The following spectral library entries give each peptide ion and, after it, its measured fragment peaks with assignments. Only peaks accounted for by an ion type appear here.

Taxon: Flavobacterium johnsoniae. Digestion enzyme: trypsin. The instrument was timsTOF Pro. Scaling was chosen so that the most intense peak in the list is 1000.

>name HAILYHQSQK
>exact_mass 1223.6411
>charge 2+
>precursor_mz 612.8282
m/z	norm. int.	ion
407.2801	36	a4
435.2697	40	b4
475.7509	40	b8++
531.2679	90	b9-NH3++
598.3287	36	b5
627.3142	101	y5
790.3914	34	y6
863.4520	42	b7
885.4568	31	y7-H2O
903.4690	57	y7
1016.5579	161	y8
1087.5977	91	y9
1224.6467	1000	precursor
Certainty: 99%

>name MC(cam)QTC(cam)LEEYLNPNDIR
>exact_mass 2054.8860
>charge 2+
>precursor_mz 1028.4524
m/z	norm. int.	ion
288.1973	142	y2
420.1354	50	b3
503.1649	38	b4-H2O
517.2715	26	y4
521.1884	49	b4
614.3243	534	y5
681.2223	34	b5
728.3668	142	y6
794.3016	83	b6
841.4515	35	y7
1004.5120	41	y8
1133.5591	60	y9
1375.6648	28	y11
1442.5819	63	b11
2055.8967	1000	precursor
Certainty: 99%